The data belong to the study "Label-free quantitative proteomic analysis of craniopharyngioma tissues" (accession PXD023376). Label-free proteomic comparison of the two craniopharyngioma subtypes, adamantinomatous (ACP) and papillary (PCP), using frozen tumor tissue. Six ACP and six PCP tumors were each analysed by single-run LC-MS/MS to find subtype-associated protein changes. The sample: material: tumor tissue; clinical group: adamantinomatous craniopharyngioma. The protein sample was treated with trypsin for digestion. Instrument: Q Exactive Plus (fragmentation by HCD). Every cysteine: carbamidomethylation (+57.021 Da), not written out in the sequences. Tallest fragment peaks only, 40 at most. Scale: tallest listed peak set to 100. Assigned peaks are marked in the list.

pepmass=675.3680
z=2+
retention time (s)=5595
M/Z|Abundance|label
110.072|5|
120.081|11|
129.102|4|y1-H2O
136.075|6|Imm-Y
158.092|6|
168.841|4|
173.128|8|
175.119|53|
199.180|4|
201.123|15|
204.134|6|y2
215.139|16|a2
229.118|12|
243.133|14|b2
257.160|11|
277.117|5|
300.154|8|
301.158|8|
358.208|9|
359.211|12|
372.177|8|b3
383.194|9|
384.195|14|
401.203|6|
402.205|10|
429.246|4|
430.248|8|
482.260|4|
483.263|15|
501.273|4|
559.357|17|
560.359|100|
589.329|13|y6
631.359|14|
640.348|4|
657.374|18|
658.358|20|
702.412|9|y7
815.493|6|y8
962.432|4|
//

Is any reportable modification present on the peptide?
None.

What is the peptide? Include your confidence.
#1 LEEYLIGQSIGK (prob. 99%)

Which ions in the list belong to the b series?
b2 and b3.